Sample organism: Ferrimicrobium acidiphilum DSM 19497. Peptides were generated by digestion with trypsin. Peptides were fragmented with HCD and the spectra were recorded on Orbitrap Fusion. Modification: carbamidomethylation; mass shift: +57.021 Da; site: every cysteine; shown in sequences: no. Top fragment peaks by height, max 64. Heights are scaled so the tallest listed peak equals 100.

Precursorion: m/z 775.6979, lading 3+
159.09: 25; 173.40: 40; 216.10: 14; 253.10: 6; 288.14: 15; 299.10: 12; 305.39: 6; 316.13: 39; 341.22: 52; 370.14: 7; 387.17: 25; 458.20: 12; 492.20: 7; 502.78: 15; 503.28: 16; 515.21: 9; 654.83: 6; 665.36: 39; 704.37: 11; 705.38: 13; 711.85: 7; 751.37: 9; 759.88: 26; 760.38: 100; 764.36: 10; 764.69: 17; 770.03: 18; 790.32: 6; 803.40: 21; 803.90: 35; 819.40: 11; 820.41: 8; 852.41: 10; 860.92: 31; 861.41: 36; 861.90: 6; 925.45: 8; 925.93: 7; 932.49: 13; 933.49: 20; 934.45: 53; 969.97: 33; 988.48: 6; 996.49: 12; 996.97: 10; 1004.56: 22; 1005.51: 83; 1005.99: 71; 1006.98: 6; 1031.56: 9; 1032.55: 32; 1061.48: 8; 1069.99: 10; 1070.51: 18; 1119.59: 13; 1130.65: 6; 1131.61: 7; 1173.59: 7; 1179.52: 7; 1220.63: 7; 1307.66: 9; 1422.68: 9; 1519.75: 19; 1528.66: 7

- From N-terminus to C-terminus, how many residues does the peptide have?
  Peptide length = 21 residues.

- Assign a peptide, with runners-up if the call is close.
  1) WEAAFNSPN(deam)STN(deam)PSQLTHPPK, highly likely, 85%
2) WEAAFN(deam)SPNSTN(deam)PSQLTHPPK, less likely, 10%

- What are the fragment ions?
  341.22 (y3); 1004.56 (y9); 502.78 (y9^2); 1119.59 (y10); 1220.63 (y11); 1307.66 (y12); 1422.68 (y13); 711.85 (y13^2); 1519.75 (y14); 760.38 (y14^2); 803.90 (y15^2); 860.92 (y16^2); 934.45 (y17^2); 969.97 (y18^2); 316.13 (b2); 387.17 (b3); 458.20 (b4); 751.37 (y14-18^2); 852.41 (y16-17^2); 925.45 (y17-18^2); 925.93 (y17-17^2); 996.49 (y19-18^2); 996.97 (y19-17^2); 1061.48 (y20-17^2); 288.14 (a2); 770.03 (p-17^3); 159.09 (imm(W)); 503.28 (y9^2 13C); 861.41 (y16^2 13C)